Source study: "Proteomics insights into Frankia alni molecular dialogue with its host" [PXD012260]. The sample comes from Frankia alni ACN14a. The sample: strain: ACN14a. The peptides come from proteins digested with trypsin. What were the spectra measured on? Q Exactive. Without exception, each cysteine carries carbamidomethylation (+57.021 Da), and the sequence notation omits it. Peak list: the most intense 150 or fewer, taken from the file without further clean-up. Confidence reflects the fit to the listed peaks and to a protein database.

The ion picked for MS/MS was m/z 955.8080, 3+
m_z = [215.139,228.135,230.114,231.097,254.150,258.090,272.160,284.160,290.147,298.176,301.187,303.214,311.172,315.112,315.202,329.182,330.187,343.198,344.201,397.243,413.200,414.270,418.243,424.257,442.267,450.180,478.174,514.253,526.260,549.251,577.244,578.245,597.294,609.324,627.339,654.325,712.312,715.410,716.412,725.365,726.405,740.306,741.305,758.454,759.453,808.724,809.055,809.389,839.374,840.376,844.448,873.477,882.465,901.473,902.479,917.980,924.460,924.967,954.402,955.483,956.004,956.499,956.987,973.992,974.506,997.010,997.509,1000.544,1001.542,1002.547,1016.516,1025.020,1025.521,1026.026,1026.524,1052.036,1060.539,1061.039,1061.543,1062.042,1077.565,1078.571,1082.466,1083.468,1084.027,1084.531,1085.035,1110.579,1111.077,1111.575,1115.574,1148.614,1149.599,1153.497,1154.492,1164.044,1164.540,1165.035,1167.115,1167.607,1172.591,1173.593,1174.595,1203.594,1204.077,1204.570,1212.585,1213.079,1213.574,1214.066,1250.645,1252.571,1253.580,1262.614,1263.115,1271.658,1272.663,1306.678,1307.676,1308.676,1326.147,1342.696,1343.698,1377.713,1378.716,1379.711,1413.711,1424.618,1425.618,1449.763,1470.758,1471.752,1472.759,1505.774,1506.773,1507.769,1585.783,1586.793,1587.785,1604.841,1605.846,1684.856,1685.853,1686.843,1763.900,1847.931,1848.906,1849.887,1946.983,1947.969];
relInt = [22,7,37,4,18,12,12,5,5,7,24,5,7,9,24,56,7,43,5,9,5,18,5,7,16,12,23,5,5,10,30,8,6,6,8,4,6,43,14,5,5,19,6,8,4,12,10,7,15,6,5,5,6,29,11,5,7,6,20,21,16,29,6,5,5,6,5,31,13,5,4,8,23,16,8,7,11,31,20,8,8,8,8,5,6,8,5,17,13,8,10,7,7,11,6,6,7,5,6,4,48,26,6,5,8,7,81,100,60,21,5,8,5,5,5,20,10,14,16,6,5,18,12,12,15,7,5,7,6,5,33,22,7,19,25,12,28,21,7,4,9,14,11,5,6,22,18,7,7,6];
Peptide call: ITGAVPCGYVYVDGAAVGDVGEPSLKDR
Confidence in the match: very strong, 99%
Also possible: -
Precursor mass error: +0.2 ppm
Intensity explained: 61%
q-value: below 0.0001
From protein: Ribonuclease J (rnj, Q0RDU7)
Protein's organism: Frankia alni
Measured neutral mass: 2864.402 Da
Ions assigned: 215.139 b2+, 228.135 int(GAV), 230.114 int(TGA), 254.150 b3-H2O+, 258.090 int(PC), 272.160 b3+, 290.147 y2+, 298.176 int(PSL), 315.112 int(PCG), 315.202 a4+, 329.182 int(TGAV), 330.187 int(TGAV) M+1, 343.198 b4+, 344.201 b4+ M+1, 414.270 a5+, 418.243 y3+, 424.257 b5-H2O+, 442.267 b5+, 478.174 int(PCGY), 577.244 int(PCGYV), 578.245 int(PCGYV) M+1, 715.410 y6+, 716.412 y6+ M+1, 740.306 int(PCGYVY), 741.305 int(PCGYVY) M+1, 844.448 y7+, 901.473 y8+, 902.479 y8+ M+1, 924.460 y18++, 924.967 y18++ M+1, 973.992 y19++, 1000.544 y9+, 1001.542 y9+ M+1, 1002.547 y9+ M+2, 1084.027 y21++, 1084.531 y21++ M+1, 1085.035 y21++ M+2, 1115.574 y10+, 1164.044 y22++, 1164.540 y22++ M+1, 1165.035 y22++ M+2, 1172.591 y11+, 1173.593 y11+ M+1, 1174.595 y11+ M+2, 1204.077 y23-NH3++, 1204.570 y23-NH3++ M+1, 1212.585 y23++, 1213.079 y23++ M+1, 1213.574 y23++ M+2, 1214.066 y23++ M+3, 1271.658 y12+, 1272.663 y12+ M+1, 1326.147 y26++, 1342.696 y13+, 1343.698 y13+ M+1, 1470.758 y15+, 1471.752 y15+ M+1, 1472.759 y15+ M+2, 1585.783 y16+, 1586.793 y16+ M+1, 1587.785 y16+ M+2, 1684.856 y17+, 1685.853 y17+ M+1, 1686.843 y17+ M+2, 1847.931 y18+, 1946.983 y19+